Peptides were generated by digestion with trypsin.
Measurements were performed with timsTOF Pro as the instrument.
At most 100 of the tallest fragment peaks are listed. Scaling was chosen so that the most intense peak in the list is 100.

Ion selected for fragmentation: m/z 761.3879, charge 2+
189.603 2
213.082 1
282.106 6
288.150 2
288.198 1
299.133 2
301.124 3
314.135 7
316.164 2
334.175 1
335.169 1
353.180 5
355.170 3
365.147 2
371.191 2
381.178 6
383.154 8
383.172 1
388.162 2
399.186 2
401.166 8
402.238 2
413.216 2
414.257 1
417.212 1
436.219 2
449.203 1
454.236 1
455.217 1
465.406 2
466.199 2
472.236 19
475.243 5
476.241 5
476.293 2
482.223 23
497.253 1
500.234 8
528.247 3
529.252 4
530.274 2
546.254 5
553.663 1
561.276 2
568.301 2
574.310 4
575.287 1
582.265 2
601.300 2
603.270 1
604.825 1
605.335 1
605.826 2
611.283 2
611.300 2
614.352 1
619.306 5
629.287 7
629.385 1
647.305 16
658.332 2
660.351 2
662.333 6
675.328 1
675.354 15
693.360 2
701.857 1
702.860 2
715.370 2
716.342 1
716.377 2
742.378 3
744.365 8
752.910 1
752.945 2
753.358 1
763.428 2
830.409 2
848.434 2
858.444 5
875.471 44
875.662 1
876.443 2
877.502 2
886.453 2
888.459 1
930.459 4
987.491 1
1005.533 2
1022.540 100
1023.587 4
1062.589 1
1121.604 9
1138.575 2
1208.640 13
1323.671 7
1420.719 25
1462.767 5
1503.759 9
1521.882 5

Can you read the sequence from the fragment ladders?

Since the precursor at m/z 761.3879 has charge 2+, its neutral mass is 1520.761 Da.

y ladder, read from the C-terminal end, beginning with water plus a proton (19.018):
y(n) 475.243: +456.225 = residues left unassigned
y(n) 574.310: +99.067 = V
y(n) 675.354: +101.044 = T
y(n) 875.471: +200.117 = a gap that fits L/I + S, or T + V (order open)
y(n) 1022.540: +147.069 = F
y(n) 1121.604: +99.064 = V
y(n) 1208.640: +87.036 = S
y(n) 1323.671: +115.031 = D
y(n) 1420.719: +97.048 = P
How far from the last y ion to MH+? 101.05 = T

b ions in order from the N-terminus, measured from a proton (1.007):
b(n) 314.135: +313.128 = residues left unassigned
b(n) 401.166: +87.031 = S
b(n) 500.234: +99.068 = V
b(n) 647.305: +147.071 = F

These steps get as far as TPDSVF[200.117 Da]TV[456.225 Da], leaving the gaps open.

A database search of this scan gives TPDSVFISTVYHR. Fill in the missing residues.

The gap of 200.117 is IS, calculated 200.116.
The gap of 456.225 is YHR, calculated 456.223.
Total: 1520.762 Da calculated, 1520.761 Da from the precursor.

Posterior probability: 99%
Marked peaks:
  314.14 b3+
  316.16 internal SVF-H2O
  334.18 internal SVF
  383.15 b4-H2O+
  399.19 internal PDSV
  401.17 b4+
  449.20 internal DSVF
  472.24 a5+
  475.24 y3+
  482.22 b5-H2O+
  500.23 b5+
  546.25 internal PDSVF
  574.31 y4+
  604.83 y10++
  619.31 a6+
  629.29 b6-H2O+
  647.31 b6+
  658.33 y5-NH3+
  662.33 y11++
  675.35 y5+
  701.86 y12-H2O++
  742.38 b7-H2O+
  744.37 y6-H2O+
  858.44 y7-NH3+
  875.47 y7+
  930.46 b9-H2O+
  1022.54 y8+
  1121.60 y9+
  1208.64 y10+
  1323.67 y11+
  1420.72 y12+